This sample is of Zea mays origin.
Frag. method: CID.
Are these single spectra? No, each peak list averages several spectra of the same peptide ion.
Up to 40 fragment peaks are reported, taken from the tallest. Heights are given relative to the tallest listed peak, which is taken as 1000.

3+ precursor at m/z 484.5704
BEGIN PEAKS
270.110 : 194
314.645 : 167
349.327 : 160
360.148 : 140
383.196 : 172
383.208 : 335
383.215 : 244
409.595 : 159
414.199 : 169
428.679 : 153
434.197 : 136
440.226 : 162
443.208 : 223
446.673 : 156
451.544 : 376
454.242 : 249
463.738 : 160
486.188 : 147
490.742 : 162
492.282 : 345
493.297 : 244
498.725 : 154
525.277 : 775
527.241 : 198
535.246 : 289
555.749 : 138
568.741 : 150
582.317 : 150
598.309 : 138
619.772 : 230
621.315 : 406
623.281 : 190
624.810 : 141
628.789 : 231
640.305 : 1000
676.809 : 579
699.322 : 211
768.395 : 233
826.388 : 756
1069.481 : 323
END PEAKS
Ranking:
- VPWGWWDAAHAR [confident]
Theoretical neutral mass: 1450.6895 Da
Order not shown by the fragments: P2-W3, H10-R12
Fragment assignments: y3 383.215 | y4 454.242 | y5 525.277 | y6 640.305 | y7 826.388 | y9 2+ 535.246 | y11 2+ 676.809 | y11 3+ 451.544 | b3 383.208 | b4 440.226 | b9 1069.481 | y6-NH3 623.281 | y10-NH3 2+ 619.772 | internal-PWGW 527.241